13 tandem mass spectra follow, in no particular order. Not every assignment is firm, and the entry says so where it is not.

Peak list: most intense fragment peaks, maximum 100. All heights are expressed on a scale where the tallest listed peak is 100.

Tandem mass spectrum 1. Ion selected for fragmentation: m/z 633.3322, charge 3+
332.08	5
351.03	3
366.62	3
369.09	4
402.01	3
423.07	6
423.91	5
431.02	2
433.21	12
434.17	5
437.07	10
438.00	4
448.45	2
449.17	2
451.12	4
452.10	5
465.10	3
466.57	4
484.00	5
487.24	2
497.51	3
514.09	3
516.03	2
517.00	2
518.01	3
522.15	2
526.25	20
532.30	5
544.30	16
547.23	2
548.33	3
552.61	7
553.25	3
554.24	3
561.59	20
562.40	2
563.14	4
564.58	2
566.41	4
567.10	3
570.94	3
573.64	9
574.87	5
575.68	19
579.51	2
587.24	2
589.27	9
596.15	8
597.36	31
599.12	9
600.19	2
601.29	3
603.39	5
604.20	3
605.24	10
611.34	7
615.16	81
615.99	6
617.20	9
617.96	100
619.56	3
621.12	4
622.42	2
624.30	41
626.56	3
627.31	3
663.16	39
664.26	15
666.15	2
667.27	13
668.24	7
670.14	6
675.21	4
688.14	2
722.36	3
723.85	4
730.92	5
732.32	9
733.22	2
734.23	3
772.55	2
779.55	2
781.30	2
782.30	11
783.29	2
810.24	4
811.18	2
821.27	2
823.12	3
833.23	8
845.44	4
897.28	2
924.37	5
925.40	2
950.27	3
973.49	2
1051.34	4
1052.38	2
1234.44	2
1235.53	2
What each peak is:
m/z 437.07: y4
m/z 438.00: y4 isotope
m/z 544.30: b7^2+
m/z 547.23: b2
m/z 617.96: b8^2+
m/z 663.16: y6
m/z 664.26: y6 isotope
m/z 667.27: y12-NH3^2+ or y12-H2O^2+
m/z 675.21: b3
m/z 732.32: b4 or y13^2+
m/z 810.24: y7
m/z 811.18: y7 isotope
m/z 845.44: b5
m/z 924.37: y8
m/z 925.40: y8 isotope
m/z 973.49: b6
m/z 1234.44: b8
m/z 1235.53: b8 isotope
Candidate: [TMTpro]-ELQGLQNFPEPSPH at M+1
P(correct): 99%

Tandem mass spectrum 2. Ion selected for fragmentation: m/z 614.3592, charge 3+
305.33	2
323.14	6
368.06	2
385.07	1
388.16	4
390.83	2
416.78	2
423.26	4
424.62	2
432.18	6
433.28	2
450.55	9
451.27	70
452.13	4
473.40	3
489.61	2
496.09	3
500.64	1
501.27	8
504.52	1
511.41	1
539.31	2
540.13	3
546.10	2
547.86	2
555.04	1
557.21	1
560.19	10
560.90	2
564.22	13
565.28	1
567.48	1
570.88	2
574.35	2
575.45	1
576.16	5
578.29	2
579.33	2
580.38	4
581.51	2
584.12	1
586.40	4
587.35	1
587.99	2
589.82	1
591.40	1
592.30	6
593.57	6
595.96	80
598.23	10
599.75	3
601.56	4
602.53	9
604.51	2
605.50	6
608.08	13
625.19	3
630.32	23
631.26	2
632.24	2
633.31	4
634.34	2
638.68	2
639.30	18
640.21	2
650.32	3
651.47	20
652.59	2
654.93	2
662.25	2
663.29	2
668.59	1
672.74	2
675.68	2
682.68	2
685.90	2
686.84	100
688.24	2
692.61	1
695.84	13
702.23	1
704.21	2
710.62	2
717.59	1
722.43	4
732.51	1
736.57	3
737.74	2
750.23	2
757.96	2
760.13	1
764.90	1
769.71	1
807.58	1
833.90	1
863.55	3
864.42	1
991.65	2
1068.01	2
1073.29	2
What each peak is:
m/z 432.18: b6^2+
m/z 451.27: y1
m/z 452.13: y1 isotope
m/z 560.19: b8^2+
m/z 564.22: y2
m/z 565.28: y2 isotope
m/z 576.16: b3
m/z 595.96: b9^2+
m/z 630.32: b10-H2O^2+
m/z 639.30: b10^2+
m/z 651.47: y3
m/z 652.59: y3 isotope
m/z 686.84: b11-H2O^2+
m/z 722.43: y4
m/z 863.55: b6
m/z 864.42: b6 isotope
m/z 991.65: b7
Candidate: [TMTpro]-Q[Deamidated]AASSLQQASLK[TMTpro]
P(correct): 80%

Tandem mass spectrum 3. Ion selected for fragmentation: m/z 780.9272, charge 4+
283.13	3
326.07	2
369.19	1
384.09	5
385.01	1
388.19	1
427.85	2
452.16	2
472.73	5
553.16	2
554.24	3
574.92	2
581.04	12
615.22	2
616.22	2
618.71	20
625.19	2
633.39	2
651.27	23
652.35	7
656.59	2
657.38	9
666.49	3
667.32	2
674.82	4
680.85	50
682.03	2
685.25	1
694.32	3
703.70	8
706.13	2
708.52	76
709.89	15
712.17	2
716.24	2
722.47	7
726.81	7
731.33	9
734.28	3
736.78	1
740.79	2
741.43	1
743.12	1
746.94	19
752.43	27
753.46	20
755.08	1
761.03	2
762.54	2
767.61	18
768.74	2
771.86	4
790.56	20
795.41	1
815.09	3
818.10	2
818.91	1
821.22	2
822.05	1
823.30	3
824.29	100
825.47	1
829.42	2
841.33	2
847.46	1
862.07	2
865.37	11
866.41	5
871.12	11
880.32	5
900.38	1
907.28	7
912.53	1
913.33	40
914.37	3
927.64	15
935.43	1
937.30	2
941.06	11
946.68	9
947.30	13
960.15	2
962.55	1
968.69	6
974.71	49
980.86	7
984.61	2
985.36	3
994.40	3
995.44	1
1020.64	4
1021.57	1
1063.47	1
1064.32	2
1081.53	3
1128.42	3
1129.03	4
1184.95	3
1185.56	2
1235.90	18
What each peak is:
m/z 283.13: y2
m/z 384.09: y3
m/z 385.01: y3 isotope
m/z 553.16: b2
m/z 554.24: y5
m/z 633.39: y6-H2O
m/z 651.27: y6
m/z 652.35: y6 isotope
m/z 708.52: b7^2+
m/z 734.28: y7-H2O
m/z 752.43: y7
m/z 865.37: y8
m/z 866.41: y8 isotope
m/z 871.12: b10^2+
m/z 927.64: b11^2+
m/z 994.40: y9
m/z 995.44: y9 isotope
m/z 1020.64: b13^2+
m/z 1081.53: y10
m/z 1235.90: b17^2+
Candidate: [TMTpro]-TFTVTEK[TMTpro]PEVIDASELTPAVTTY
P(correct): 99%

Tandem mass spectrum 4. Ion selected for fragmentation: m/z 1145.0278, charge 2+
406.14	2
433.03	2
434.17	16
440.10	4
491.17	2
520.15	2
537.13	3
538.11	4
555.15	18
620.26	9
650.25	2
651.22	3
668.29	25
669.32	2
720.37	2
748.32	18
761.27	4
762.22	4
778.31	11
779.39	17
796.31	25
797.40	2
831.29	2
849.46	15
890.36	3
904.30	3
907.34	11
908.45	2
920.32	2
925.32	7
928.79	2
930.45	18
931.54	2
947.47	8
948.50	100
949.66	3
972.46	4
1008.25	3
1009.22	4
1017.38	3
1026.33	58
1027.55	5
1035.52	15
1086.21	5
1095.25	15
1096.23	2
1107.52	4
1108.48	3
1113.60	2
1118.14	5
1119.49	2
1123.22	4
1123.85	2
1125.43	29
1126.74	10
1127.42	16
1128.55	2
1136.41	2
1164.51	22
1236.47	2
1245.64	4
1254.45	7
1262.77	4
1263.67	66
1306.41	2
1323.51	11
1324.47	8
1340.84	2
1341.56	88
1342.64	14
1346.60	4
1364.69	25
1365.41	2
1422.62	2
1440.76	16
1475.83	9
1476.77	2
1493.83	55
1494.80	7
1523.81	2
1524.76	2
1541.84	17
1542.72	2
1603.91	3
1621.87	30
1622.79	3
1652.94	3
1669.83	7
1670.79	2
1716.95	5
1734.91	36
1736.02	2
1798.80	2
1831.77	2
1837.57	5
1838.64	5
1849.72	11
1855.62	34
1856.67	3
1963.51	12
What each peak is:
m/z 434.17: b1
m/z 440.10: y3
m/z 537.13: y4-H2O
m/z 538.11: y4-NH3
m/z 555.15: y4
m/z 620.26: b3
m/z 650.25: y5-H2O
m/z 651.22: y5-NH3
m/z 668.29: y5
m/z 669.32: y5 isotope
m/z 720.37: a4
m/z 748.32: b4
m/z 778.31: y6-H2O
m/z 779.39: y6-NH3
m/z 796.31: y6
m/z 797.40: y6 isotope
m/z 849.46: b5
m/z 907.34: y7-H2O
m/z 908.45: y7-H2O isotope
m/z 925.32: y7
m/z 930.45: b6-H2O
m/z 948.50: b6
m/z 949.66: b6 isotope
m/z 1017.38: b7-H2O
m/z 1026.33: y8
m/z 1035.52: b7
m/z 1107.52: y9-H2O
m/z 1125.43: y9
m/z 1164.51: b8
m/z 1236.47: y10-H2O
m/z 1245.64: b9-H2O
m/z 1254.45: y10
m/z 1263.67: b9
m/z 1323.51: y11-H2O
m/z 1324.47: y11-H2O isotope
m/z 1341.56: y11
m/z 1342.64: y11 isotope
m/z 1346.60: b10-H2O
m/z 1364.69: b10
m/z 1422.62: y12-H2O
m/z 1440.76: y12
m/z 1475.83: b11-H2O
m/z 1493.83: b11
m/z 1494.80: b11 isotope
m/z 1523.81: y13-H2O
m/z 1524.76: y13-H2O isotope
m/z 1541.84: y13
m/z 1542.72: y13 isotope
m/z 1603.91: b12-H2O
m/z 1621.87: b12
m/z 1622.79: b12 isotope
m/z 1669.83: y14
m/z 1670.79: y14 isotope
m/z 1716.95: b13-H2O
m/z 1734.91: b13
m/z 1736.02: b13 isotope
m/z 1798.80: y15
m/z 1855.62: y16
m/z 1856.67: y16 isotope
Candidate: [+304.2071]-EGEQTVSEVTEQLDNC[+47.9847]R
P(correct): 40%

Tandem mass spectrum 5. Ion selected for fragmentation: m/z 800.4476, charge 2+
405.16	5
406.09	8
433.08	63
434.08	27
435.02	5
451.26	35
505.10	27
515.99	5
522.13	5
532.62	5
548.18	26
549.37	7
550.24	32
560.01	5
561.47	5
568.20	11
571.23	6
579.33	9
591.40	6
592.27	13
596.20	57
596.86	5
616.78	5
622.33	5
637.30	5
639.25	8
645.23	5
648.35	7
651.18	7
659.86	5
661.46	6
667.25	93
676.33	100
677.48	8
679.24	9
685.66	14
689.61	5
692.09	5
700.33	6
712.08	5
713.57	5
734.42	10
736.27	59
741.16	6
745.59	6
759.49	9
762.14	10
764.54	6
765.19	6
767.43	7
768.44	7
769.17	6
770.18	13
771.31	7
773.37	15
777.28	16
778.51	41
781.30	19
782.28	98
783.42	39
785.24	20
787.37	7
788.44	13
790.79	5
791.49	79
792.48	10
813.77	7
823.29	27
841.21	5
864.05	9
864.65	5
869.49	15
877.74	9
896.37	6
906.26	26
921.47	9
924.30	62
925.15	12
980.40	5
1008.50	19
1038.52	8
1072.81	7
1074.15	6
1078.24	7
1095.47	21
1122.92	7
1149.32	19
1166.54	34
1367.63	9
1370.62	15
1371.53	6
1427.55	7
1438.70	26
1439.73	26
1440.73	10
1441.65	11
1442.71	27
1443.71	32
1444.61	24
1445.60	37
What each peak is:
m/z 406.09: a1
m/z 433.08: y5^2+ or y1-H2O
m/z 451.26: y1
m/z 505.10: b2
m/z 548.18: y8^2+
m/z 579.33: y2
m/z 592.27: b3
m/z 651.18: a4
m/z 676.33: y3
m/z 677.48: y3 isotope
m/z 679.24: b4
m/z 736.27: b5
m/z 777.28: y4
m/z 791.49: precursor-H2O^2+
m/z 823.29: b6
m/z 896.37: a7
m/z 906.26: b7-H2O
m/z 921.47: y6
m/z 924.30: b7
m/z 925.15: b7 isotope
m/z 1008.50: y7
m/z 1095.47: y8
m/z 1149.32: b9
m/z 1166.54: y9
Candidate: [TMTpro]-EASSGSTPQK[TMTpro]
P(correct): 99%

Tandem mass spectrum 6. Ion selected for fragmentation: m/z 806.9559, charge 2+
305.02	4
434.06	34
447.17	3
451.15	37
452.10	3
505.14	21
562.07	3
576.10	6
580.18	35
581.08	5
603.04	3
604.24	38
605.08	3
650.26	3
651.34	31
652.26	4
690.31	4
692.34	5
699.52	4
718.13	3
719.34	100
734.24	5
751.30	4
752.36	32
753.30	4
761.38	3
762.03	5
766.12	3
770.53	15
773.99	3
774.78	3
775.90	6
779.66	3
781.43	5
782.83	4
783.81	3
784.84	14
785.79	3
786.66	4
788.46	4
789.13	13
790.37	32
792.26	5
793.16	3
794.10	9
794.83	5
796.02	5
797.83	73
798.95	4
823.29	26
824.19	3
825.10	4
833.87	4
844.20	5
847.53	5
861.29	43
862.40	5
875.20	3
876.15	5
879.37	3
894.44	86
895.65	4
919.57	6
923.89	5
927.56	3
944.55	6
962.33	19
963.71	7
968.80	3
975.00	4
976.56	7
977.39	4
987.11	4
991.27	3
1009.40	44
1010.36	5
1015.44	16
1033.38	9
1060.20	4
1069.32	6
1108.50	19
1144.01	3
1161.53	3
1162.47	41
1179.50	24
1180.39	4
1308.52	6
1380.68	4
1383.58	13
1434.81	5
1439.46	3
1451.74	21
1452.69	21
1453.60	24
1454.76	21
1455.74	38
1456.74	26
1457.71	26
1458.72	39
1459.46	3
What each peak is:
m/z 434.06: b1
m/z 451.15: y1
m/z 452.10: y1 isotope
m/z 505.14: b2
m/z 580.18: y2
m/z 581.08: y2 isotope
m/z 604.24: b3
m/z 605.08: b3 isotope
m/z 651.34: y3
m/z 652.26: y3 isotope
m/z 719.34: b4
m/z 752.36: y4
m/z 753.30: y4 isotope
m/z 790.37: b5
m/z 797.83: precursor-H2O^2+
m/z 823.29: y5
m/z 824.19: y5 isotope
m/z 861.29: b6
m/z 862.40: b6 isotope
m/z 894.44: y6
m/z 962.33: b7
m/z 1009.40: y7
m/z 1010.36: y7 isotope
m/z 1015.44: b8-H2O
m/z 1033.38: b8
m/z 1108.50: y8
m/z 1161.53: y9-H2O
m/z 1162.47: b9
m/z 1179.50: y9
m/z 1180.39: y9 isotope
Candidate: [TMTpro]-EAVDAATAEK[TMTpro]
P(correct): 99%

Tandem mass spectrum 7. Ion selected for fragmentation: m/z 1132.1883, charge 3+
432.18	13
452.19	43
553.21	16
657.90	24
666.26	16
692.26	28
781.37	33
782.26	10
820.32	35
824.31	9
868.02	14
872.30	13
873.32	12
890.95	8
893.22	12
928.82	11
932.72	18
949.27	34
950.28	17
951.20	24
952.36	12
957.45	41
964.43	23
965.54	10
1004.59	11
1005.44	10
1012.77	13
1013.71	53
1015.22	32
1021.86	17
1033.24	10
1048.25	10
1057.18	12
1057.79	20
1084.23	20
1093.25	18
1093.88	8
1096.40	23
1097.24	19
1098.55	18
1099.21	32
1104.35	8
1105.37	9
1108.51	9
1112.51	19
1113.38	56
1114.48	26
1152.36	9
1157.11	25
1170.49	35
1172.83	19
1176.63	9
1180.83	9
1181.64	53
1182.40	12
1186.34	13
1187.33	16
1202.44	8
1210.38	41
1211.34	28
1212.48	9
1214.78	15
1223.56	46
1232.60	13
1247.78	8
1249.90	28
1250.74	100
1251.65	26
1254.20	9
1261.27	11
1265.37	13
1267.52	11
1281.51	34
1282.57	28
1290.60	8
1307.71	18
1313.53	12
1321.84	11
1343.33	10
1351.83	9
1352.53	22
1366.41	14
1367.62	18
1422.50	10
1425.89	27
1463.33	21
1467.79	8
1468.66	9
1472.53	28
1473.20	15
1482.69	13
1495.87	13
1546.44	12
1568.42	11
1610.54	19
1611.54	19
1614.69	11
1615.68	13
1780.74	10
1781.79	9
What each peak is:
m/z 432.18: y3
m/z 452.19: b1
m/z 553.21: b2
m/z 666.26: b3
m/z 692.26: y5
m/z 781.37: b4
m/z 782.26: b4 isotope
m/z 820.32: y6
m/z 890.95: b13^2+
m/z 949.27: y7
m/z 964.43: b14^2+
m/z 1015.22: y17^2+
m/z 1021.86: b15^2+
m/z 1096.40: y8
m/z 1097.24: y8 isotope
m/z 1113.38: y19^2+
m/z 1170.49: b7
m/z 1181.64: y20^2+
m/z 1210.38: y9
m/z 1211.34: y9 isotope
m/z 1223.56: b19^2+
m/z 1267.52: b8
m/z 1281.51: y10
m/z 1282.57: y10 isotope
m/z 1307.71: y22^2+
m/z 1352.53: y11
m/z 1472.53: y25^2+
m/z 1473.20: b23-H2O^2+
m/z 1546.44: b24^2+
m/z 1610.54: b11 or b25^2+
m/z 1614.69: y13
m/z 1615.68: y13 isotope
m/z 1780.74: b13
m/z 1781.79: b13 isotope
Candidate: [+304.2071]-FTLDC[+47.9847]THPVEDGIM[+15.9949]DAANFEQFLQER
P(correct): 40%

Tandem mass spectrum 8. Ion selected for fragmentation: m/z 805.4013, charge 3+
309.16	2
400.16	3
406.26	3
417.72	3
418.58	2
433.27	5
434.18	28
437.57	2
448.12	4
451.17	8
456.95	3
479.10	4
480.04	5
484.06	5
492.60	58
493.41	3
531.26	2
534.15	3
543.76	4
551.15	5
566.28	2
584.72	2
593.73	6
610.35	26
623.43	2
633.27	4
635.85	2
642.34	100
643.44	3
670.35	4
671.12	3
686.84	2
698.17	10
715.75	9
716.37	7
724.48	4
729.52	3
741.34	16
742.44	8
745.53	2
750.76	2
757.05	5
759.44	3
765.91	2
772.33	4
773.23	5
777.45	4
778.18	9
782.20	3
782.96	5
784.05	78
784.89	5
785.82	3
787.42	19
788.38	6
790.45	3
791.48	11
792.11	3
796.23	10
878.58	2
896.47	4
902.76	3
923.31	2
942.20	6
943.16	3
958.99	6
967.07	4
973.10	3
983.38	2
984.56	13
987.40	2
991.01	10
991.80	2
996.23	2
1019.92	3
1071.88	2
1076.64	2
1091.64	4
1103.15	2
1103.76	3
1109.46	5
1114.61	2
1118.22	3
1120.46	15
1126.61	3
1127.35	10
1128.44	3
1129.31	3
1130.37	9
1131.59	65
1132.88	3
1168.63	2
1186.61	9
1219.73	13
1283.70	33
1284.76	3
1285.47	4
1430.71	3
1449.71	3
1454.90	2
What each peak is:
m/z 406.26: a1
m/z 434.18: b1
m/z 531.26: b2
m/z 610.35: b3-H2O
m/z 642.34: y11^2+
m/z 715.75: y12^2+
m/z 724.48: b4-H2O
m/z 787.42: y7-H2O
m/z 896.47: b6-NH3
m/z 984.56: b7
m/z 991.01: y18^2+
m/z 1114.61: b8-NH3
m/z 1120.46: b18^2+
m/z 1131.59: b8
m/z 1186.61: y10
m/z 1283.70: y11
m/z 1284.76: y11 isotope
m/z 1430.71: y12
Candidate: [TMTpro]-EPPNGNAFPPFHPGTM[Oxidation]LDR
P(correct): 60%
Close rivals: [TMTpro]-EPPNGNAFPPFHP[Oxidation]GTMLDR 15%

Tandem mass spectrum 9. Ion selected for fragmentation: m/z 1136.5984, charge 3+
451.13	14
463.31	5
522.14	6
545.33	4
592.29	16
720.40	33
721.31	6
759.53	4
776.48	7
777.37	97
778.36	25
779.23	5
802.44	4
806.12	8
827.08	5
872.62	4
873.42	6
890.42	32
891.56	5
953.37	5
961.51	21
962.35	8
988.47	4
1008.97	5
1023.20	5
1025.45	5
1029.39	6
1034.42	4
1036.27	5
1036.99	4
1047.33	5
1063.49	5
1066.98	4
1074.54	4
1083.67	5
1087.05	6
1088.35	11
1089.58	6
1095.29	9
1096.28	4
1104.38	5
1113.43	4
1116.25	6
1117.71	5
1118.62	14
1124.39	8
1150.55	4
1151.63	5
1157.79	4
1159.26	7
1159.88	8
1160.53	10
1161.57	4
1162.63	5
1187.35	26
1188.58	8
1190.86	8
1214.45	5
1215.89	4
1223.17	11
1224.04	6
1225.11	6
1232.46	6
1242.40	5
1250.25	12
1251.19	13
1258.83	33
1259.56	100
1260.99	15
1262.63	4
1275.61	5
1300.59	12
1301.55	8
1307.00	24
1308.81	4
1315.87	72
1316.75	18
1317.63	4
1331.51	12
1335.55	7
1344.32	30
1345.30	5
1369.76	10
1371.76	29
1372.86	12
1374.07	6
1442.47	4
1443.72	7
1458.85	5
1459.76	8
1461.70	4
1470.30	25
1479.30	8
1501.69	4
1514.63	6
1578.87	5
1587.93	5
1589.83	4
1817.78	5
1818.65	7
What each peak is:
m/z 451.13: y1
m/z 463.31: b2
m/z 522.14: y2
m/z 592.29: b3
m/z 720.40: y4
m/z 721.31: y4 isotope
m/z 777.37: y5
m/z 778.36: y5 isotope
m/z 802.44: b5
m/z 890.42: y6
m/z 891.56: y6 isotope
m/z 961.51: y7
m/z 962.35: y7 isotope
m/z 1066.98: b18^2+
m/z 1088.35: b8
m/z 1124.39: b19^2+
m/z 1160.53: y9 or y20^2+
m/z 1187.35: b9
m/z 1259.56: b22^2+
m/z 1275.61: y10
m/z 1300.59: b10
m/z 1301.55: b10 isotope
m/z 1307.00: b23-H2O^2+
m/z 1315.87: b23^2+
m/z 1344.32: b24^2+
m/z 1371.76: b11
m/z 1372.86: b11 isotope
m/z 1458.85: b12
m/z 1461.70: y12
m/z 1470.30: b27-H2O^2+
m/z 1479.30: b27^2+
m/z 1587.93: b13
m/z 1817.78: b15
m/z 1818.65: b15 isotope
Candidate: [TMTpro]-SAEPLANTVLASETEEEGN[Deamidated]AQALGPTAK[TMTpro]
P(correct): 75%
Close rivals: [TMTpro]-SAEPLANTVLASETEEEGNAQALGPTAK[TMTpro] at M+1 15%

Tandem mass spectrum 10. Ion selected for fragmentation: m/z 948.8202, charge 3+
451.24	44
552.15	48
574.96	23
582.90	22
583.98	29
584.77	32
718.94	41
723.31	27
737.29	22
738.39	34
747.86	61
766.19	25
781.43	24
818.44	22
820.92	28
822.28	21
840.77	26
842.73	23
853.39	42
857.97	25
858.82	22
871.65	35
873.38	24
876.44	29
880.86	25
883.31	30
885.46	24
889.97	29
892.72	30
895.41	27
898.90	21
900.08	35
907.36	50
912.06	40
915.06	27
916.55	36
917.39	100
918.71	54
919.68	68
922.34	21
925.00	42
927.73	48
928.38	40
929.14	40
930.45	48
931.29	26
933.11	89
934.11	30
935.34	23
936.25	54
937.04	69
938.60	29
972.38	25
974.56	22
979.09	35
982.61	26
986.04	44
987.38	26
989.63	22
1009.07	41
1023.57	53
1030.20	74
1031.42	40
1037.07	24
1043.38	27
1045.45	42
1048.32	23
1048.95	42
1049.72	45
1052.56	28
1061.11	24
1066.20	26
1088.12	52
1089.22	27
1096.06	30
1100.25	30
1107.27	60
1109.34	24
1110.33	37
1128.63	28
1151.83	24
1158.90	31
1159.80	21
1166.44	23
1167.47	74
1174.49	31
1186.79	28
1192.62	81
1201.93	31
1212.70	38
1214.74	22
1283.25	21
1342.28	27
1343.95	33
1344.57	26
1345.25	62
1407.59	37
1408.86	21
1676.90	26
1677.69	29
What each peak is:
m/z 451.24: y1
m/z 718.94: y10^2+
m/z 883.31: y5
m/z 907.36: b14^2+
m/z 919.68: b6
m/z 989.63: y15-H2O^2+
m/z 1045.45: b16^2+
m/z 1048.95: y16^2+
m/z 1110.33: b17^2+
m/z 1167.47: y7
m/z 1212.70: y19^2+
m/z 1407.59: b10
m/z 1676.90: b13
Candidate: [TMTpro]-DIITTAEDEDLGVHFEESSK[TMTpro] at M+1
P(correct): 99%

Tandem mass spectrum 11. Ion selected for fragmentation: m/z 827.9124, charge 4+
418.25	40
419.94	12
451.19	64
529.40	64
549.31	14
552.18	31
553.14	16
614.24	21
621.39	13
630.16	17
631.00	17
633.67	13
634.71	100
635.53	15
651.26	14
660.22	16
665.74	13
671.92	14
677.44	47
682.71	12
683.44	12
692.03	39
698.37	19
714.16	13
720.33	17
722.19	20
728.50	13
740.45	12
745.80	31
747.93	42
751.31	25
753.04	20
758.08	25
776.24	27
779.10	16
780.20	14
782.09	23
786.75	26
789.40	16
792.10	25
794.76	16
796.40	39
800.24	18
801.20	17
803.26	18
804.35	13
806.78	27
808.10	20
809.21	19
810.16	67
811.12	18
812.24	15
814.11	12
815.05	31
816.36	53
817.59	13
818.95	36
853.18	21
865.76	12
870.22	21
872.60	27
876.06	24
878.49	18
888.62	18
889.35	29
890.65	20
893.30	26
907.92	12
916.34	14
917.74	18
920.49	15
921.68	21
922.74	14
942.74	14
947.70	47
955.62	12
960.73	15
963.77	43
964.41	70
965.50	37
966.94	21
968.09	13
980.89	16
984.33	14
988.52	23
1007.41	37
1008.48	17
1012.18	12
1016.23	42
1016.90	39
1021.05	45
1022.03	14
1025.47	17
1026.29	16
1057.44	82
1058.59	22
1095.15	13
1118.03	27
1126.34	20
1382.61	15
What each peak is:
m/z 418.25: b1
m/z 529.40: y10^2+
m/z 660.22: y6-NH3
m/z 758.08: y14^2+
m/z 776.24: y7
m/z 815.05: y15^2+
m/z 889.35: y8
m/z 920.49: b7
m/z 964.41: y18^2+
m/z 1007.41: b8
m/z 1008.48: b8 isotope
m/z 1021.05: y19^2+
m/z 1025.47: b18^2+
m/z 1057.44: y10
m/z 1058.59: y10 isotope
m/z 1126.34: b19^2+
m/z 1382.61: b11
Candidate: [TMTpro]-IGPGSGFSNFNPNSNPSAW[Oxidation]PALVQEGTSR
P(correct): 90%

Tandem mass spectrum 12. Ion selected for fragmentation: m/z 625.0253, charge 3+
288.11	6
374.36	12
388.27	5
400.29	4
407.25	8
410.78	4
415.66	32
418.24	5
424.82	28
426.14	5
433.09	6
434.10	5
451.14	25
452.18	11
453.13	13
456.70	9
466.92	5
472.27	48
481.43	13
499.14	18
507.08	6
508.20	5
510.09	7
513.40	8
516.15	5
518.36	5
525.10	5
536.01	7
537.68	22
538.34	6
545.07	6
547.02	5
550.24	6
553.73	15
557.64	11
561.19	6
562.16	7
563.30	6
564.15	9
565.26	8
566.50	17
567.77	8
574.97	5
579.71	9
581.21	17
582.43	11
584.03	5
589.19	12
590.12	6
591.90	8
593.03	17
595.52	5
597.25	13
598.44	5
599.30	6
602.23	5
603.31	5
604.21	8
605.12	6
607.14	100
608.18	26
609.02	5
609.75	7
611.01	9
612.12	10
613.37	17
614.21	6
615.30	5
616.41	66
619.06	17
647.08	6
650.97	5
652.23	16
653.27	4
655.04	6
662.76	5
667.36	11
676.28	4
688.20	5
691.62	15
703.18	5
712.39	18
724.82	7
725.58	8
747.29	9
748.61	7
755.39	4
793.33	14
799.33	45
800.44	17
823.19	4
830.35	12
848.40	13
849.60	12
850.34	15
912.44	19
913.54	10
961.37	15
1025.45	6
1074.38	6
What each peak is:
m/z 288.11: y2
m/z 433.09: b1
m/z 456.70: y7^2+
m/z 472.27: b6-H2O^2+
m/z 513.40: y8^2+
m/z 537.68: b7^2+
m/z 562.16: b2
m/z 599.30: y10^2+
m/z 619.06: precursor-H2O^3+
m/z 652.23: y5
m/z 653.27: y5 isotope
m/z 676.28: b3
m/z 724.82: b10^2+
m/z 747.29: b4
m/z 793.33: b11^2+
m/z 799.33: y6
m/z 800.44: y6 isotope
m/z 830.35: b5-H2O
m/z 848.40: b5
m/z 850.34: b12^2+
m/z 912.44: y7
m/z 913.54: y7 isotope
m/z 961.37: b6
m/z 1025.45: y8
Candidate: [TMTpro]-QENATLLFNIHLR
P(correct): 99%

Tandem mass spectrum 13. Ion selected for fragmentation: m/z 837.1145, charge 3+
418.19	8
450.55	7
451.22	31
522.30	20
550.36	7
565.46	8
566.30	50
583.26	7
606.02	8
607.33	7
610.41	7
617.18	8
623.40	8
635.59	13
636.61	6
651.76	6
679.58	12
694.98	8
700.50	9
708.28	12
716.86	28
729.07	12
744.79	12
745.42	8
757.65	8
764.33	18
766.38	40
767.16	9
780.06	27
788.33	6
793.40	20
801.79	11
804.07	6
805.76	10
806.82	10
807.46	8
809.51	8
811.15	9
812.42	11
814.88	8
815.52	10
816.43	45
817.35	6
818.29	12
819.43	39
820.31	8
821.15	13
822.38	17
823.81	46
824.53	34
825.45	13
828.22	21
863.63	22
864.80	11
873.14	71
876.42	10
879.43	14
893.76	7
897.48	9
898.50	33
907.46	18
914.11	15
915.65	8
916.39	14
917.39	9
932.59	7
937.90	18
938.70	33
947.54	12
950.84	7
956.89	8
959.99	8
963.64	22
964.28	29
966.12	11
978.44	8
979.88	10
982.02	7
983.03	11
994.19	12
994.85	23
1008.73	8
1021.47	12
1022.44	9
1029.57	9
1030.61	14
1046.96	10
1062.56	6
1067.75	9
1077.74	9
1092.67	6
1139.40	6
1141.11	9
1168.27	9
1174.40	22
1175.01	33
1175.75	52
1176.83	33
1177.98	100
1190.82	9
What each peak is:
m/z 418.19: b1
m/z 451.22: y1
m/z 522.30: y2
m/z 635.59: y3
m/z 636.61: y3 isotope
m/z 716.86: b10^2+
m/z 744.79: y10^2+
m/z 764.33: y4
m/z 766.38: b11^2+
m/z 809.51: y11^2+
m/z 814.88: b12-H2O^2+
m/z 823.81: b12^2+
m/z 863.63: y5
m/z 864.80: y5 isotope
m/z 873.14: b13^2+
m/z 937.90: b14^2+
m/z 938.70: y14^2+
m/z 978.44: y6
m/z 1021.47: b7
m/z 1022.44: b7 isotope
m/z 1077.74: y7
Candidate: [TMTpro]-LQSSDGEIFEVDVEIAK[TMTpro] plus a sodium ion in place of a proton (+21.982 Da), site not determined
P(correct): 40%

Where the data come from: Species of origin: Mus musculus. Sample conditions: strain: E14 embryonic stem cells, DPY30-mAID; material: cells; extract: immunoprecipitate; mixed conditions: vehicle (DMSO) 0 h and auxin 8 h; anti-RNA polymerase II and IgG control pull-downs. Protease: trypsin. How were the spectra acquired? On Orbitrap Fusion Lumos, using CID. Fragment m/z values are accurate only to about 0.5.